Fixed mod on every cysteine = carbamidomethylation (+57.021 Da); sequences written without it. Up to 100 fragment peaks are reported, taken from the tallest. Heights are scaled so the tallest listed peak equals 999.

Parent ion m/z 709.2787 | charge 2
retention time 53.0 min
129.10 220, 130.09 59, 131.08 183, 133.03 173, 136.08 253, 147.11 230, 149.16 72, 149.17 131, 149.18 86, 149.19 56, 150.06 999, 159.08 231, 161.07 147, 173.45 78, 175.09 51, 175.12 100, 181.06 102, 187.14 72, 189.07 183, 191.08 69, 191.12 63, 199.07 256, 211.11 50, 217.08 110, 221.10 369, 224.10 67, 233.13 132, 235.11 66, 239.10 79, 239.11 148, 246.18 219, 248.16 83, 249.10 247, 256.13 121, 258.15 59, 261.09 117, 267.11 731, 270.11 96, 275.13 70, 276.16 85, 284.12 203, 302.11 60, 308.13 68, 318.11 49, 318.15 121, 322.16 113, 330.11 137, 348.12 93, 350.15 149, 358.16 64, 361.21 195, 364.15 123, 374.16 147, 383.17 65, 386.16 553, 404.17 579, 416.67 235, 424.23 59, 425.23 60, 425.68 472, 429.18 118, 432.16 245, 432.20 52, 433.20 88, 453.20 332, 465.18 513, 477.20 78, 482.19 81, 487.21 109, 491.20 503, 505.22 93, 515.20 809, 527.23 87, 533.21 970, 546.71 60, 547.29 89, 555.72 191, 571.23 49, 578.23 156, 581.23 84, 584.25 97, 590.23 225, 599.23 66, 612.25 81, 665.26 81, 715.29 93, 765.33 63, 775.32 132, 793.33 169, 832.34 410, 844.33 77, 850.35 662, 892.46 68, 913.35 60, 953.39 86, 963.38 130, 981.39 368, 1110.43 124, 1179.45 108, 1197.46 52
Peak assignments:
150.06 y1 +M
221.10 y2 +A
308.13 y3 +S
267.11 b2 +EH
404.17 b3 +H
533.21 b4 +E
793.33 b6 +PY
850.35 b7 +G
425.68 b7²⁺
981.39 b8 +M
491.20 b8²⁺
1110.43 b9 +E
555.72 b9²⁺
1197.46 b10 +S
599.23 b10²⁺
249.10 b2-H2O
386.16 b3-H2O
515.20 b4-H2O
612.25 b5-H2O
775.32 b6-H2O
832.34 b7-H2O
416.67 b7-H2O²⁺
963.38 b8-H2O
482.19 b8-H2O²⁺
546.71 b9-H2O²⁺
1179.45 b10-H2O
590.23 b10-H2O²⁺
239.11 a2
505.22 a4
765.33 a6
953.39 a8
131.08 SA-CO internal
159.08 SA internal
161.07 GM-CO internal
189.07 GM internal
199.07 ES-H2O internal
217.08 ES internal
261.09 ME internal
275.13 HH internal
318.11 GME internal
318.15 PYG internal
330.11 MES-H2O internal
348.12 MES internal
527.23 HEPY internal
578.23 PYGME internal
665.26 PYGMES internal
136.08 immonium Y
Sequence: EHHEPYGMESAM (secure, 99%)
Modified residues: none | Chemical formula: C59H84N16O21S2 | Mass error: -0.7 ppm | Explained intensity: 67% | Peptide ends: one end was not made by the enzyme | Order not fixed by the main ion series: E1-H2, P5-Y6

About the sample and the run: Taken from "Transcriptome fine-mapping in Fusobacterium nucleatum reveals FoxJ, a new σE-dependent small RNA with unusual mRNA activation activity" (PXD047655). Material from Fusobacterium nucleatum subsp. nucleatum ATCC 23726 was analysed. Enzyme: trypsin. Spectra were recorded on Orbitrap Fusion using HCD fragmentation.